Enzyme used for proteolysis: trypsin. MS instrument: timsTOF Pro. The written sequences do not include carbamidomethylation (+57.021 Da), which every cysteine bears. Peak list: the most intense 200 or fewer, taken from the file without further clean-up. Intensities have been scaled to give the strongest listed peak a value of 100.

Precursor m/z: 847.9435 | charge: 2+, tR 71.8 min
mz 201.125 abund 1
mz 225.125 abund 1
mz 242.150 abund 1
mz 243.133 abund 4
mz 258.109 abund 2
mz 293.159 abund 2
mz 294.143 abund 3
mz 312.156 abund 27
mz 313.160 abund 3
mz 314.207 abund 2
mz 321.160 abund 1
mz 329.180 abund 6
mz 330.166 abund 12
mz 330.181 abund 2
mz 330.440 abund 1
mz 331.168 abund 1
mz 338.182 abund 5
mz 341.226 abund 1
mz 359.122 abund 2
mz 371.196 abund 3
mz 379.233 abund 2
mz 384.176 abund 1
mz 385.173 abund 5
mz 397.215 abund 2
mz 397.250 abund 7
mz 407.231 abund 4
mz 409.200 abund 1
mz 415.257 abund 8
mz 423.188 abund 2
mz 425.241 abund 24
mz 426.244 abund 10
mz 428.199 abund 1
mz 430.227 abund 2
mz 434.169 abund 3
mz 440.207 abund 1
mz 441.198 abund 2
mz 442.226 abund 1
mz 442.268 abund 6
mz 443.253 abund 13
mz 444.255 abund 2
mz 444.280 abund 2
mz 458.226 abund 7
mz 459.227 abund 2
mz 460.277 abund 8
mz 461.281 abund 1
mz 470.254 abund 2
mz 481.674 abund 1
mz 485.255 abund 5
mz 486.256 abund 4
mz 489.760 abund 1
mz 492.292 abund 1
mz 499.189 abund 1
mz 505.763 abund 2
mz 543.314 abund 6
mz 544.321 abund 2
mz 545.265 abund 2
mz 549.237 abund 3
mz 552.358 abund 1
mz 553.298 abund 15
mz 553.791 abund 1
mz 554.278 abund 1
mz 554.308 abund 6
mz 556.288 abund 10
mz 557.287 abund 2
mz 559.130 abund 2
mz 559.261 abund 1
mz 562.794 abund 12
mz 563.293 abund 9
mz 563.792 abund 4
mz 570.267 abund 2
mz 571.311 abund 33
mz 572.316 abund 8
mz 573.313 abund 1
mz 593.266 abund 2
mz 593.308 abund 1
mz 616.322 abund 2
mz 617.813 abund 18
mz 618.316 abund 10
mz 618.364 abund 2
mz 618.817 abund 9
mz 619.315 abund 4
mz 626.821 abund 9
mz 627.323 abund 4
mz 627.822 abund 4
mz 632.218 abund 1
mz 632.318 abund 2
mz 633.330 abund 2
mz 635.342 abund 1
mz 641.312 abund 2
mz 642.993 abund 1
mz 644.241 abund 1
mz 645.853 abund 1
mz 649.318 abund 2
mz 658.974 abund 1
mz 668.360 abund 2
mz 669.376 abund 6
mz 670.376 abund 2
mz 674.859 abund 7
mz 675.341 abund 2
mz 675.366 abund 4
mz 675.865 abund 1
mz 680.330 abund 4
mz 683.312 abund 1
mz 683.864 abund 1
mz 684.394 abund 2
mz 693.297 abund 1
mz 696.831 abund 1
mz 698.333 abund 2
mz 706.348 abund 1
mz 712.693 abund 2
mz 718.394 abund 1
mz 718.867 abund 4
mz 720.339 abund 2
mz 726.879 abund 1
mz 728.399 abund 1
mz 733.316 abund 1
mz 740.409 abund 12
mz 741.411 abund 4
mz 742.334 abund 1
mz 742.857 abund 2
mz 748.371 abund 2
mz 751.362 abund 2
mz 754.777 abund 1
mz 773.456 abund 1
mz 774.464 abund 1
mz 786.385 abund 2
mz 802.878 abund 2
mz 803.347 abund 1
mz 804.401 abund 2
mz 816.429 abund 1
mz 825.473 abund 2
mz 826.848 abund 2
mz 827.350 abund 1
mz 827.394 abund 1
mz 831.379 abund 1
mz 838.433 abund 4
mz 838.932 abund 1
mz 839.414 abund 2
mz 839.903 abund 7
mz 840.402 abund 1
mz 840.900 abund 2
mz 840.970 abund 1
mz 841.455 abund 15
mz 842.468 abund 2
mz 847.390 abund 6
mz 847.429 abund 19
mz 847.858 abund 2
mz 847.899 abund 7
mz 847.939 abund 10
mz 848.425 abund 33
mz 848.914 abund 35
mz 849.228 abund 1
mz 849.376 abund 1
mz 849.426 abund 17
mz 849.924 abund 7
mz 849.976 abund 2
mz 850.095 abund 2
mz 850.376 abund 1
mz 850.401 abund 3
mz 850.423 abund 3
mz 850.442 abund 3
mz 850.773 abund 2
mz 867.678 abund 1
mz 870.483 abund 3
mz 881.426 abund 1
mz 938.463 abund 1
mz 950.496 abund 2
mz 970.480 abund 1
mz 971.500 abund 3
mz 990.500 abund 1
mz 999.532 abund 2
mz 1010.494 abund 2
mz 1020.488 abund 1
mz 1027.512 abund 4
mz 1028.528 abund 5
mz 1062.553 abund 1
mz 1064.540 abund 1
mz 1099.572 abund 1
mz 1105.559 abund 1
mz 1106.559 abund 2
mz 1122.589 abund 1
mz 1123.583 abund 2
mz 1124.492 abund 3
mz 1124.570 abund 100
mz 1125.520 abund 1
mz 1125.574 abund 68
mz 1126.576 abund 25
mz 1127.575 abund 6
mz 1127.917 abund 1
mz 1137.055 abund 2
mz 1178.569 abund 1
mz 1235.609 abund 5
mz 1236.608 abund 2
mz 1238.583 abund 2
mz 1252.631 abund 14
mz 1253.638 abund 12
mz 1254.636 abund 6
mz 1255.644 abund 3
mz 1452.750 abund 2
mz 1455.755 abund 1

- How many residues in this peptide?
  15 residues long.

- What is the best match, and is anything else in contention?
  EISIQPGETALAFYR
Certainty: very high

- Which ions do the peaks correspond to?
  201.125 = internal IS; 225.125 = b2-H2O; 242.150 = internal IQ; 243.133 = b2; 312.156 = b3-H2O; 313.160 = b3-H2O M+1; 314.207 = internal ISI; 321.160 = y2-NH3; 329.180 = internal SIQ; 330.166 = b3; 330.181 = internal SIQ M+1; 331.168 = b3 M+1; 338.182 = y2; 385.173 = internal PGET; 415.257 = a4; 425.241 = b4-H2O; 426.244 = b4-H2O M+1; 442.268 = internal ISIQ; 443.253 = b4; 444.255 = b4 M+1; 485.255 = y3; 543.314 = a5; 544.321 = a5 M+1; 553.298 = b5-H2O; 553.791 = y10-H2O^2; 554.278 = b5-NH3; 556.288 = y4; 557.287 = y4 M+1; 562.794 = y10^2; 563.293 = y10^2 M+1; 563.792 = y10^2 M+2; 571.311 = b5; 572.316 = b5 M+1; 617.813 = y11-H2O^2; 618.316 = y11-H2O^2 M+1; 618.817 = y11-H2O^2 M+2; 619.315 = y11-H2O^2 M+3; 626.821 = y11^2; 627.323 = y11^2 M+1; 627.822 = y11^2 M+2; 668.360 = b6; 669.376 = y5; 670.376 = y5 M+1; 674.859 = y12-NH3^2; 675.366 = y12-NH3^2 M+1; 675.865 = y12-NH3^2 M+2; 726.879 = y13^2; 740.409 = y6; 741.411 = y6 M+1; 839.414 = precursor-NH3^2; 841.455 = y7; 847.939 = precursor^2; 1010.494 = y9-NH3; 1027.512 = y9; 1106.559 = y10-H2O; 1124.570 = y10; 1125.574 = y10 M+1; 1126.576 = y10 M+2; 1127.575 = y10 M+3; 1235.609 = y11-NH3; 1236.608 = y11-NH3 M+1; 1252.631 = y11; 1253.638 = y11 M+1; 1254.636 = y11 M+2; 1255.644 = y11 M+3; 1452.750 = y13

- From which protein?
  Cytochrome c oxidase assembly protein COX11, mitochondrial (EDS130_LOCUS15020, A0A814GZY6, Adineta ricciae), residues 155 to 169; it is shared, with other genes numbering 1.

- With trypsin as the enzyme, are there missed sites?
  Missed cleavages: none.